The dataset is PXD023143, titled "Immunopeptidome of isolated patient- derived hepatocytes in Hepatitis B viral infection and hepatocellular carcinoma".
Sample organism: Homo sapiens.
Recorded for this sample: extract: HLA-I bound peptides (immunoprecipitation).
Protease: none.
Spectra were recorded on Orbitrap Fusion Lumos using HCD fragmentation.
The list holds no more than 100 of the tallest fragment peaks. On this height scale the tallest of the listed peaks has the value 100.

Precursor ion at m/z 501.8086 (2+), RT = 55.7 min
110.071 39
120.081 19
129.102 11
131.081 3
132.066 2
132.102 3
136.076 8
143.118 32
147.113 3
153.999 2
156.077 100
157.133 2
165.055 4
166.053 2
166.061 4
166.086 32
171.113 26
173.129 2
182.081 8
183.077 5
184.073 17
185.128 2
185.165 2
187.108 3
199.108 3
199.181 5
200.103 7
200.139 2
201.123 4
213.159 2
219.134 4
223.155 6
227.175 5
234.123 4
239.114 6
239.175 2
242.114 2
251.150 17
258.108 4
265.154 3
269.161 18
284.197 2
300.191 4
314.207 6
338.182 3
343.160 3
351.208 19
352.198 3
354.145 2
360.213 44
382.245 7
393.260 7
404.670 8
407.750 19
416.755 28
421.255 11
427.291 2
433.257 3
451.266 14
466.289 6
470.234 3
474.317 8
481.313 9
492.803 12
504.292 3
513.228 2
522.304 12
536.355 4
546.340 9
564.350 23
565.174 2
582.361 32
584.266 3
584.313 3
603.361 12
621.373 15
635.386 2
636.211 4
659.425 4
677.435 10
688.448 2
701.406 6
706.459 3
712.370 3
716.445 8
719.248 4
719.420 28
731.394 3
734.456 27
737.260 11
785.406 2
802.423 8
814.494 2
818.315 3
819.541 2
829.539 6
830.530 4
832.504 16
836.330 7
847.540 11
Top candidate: AVLHTVLLH 99%
Modifications: none
Formula: C47H79N13O11
Precursor error: +0.4 ppm
Bond coverage: 8 of 8
Source protein: Autophagy-related protein 101 (ATG101, Q9BSB4)
Protein positions: 23-31
Neutral mass: 1001.603 Da
Stretches of unproven order: none
Interpreted peaks: [(156.077, "y1"), (360.213, "y6²⁺"), (110.071, "imm H"), (582.361, "y5"), (143.118, "a2"), (416.755, "y7²⁺"), (719.420, "y6"), (734.456, "b7"), (171.113, "b2"), (564.350, "y5-H2O"), (407.750, "y7-H2O²⁺"), (351.208, "y6-H2O²⁺"), (269.161, "y2"), (251.150, "y2-H2O"), (832.504, "y7"), (621.373, "b6"), (451.266, "VLHT internal"), (603.361, "b6-H2O"), (522.304, "b5"), (492.803, "p-H2O²⁺"), (421.255, "b4"), (847.540, "b8"), (481.313, "y4"), (716.445, "b7-H2O"), (393.260, "a4"), (382.245, "y3"), (314.207, "TVL internal"), (701.406, "y6-H2O"), (466.289, "y8²⁺"), (239.114, "HT internal"), (199.181, "LL-CO internal"), (227.175, "LL internal"), (201.123, "TV internal"), (706.459, "a7"), (352.198, "LHT internal"), (504.292, "b5-H2O"), (338.182, "HTV internal"), (814.494, "y7-H2O"), (173.129, "TV-CO internal"), (284.197, "b3"), (427.291, "TVLL internal"), (819.541, "a8"), (213.159, "VL internal"), (185.165, "VL-CO internal")]